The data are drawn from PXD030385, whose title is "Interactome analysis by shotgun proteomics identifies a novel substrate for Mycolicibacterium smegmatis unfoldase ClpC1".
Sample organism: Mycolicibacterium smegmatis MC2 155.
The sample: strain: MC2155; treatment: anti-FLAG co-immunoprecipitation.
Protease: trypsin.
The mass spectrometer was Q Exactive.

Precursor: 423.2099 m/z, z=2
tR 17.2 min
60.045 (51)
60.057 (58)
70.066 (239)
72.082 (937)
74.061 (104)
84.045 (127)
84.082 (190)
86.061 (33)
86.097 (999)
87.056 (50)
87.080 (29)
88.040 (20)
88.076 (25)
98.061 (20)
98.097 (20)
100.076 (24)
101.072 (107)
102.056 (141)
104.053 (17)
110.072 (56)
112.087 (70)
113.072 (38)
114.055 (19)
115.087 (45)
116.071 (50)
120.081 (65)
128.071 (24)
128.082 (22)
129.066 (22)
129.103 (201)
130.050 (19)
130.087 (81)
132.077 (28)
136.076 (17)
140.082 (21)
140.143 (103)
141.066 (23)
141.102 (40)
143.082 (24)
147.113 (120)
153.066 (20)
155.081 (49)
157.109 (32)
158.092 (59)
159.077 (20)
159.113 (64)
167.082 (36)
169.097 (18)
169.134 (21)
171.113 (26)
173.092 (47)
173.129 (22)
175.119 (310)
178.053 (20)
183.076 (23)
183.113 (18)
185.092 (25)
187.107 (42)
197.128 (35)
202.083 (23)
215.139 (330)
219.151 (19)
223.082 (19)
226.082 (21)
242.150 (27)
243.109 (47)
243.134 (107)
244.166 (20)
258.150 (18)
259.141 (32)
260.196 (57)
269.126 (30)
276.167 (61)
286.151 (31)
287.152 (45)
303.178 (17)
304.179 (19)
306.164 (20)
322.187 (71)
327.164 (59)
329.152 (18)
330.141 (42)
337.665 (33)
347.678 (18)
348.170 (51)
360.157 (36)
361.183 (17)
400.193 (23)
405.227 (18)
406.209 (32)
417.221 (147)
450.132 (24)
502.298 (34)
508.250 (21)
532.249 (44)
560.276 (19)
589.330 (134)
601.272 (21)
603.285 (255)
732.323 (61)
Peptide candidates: {"LEADNQR": "confident"}
Modifications: none | Calculated monoisotopic mass: 844.4039 Da | Mass error: +1.6 ppm | Cleavages seen: 6 of 6 | Measured neutral mass: 844.405 Da
Annotated peaks:
  86.097 L/I immonium
  215.139 a2+
  175.119 y1+
  603.285 y5+
  417.221 y3+
  102.056 E immonium
  84.045 E-H2O immonium
  101.072 Q immonium
  243.134 b2+
  112.087 R-NH3 immonium
  732.323 y6+
  158.092 y1-NH3+
  87.056 N immonium
  532.249 y4+
  157.109 y1-H2O+
  286.151 y2-NH3+
  400.193 y3-NH3+
  88.040 D immonium
  303.178 y2+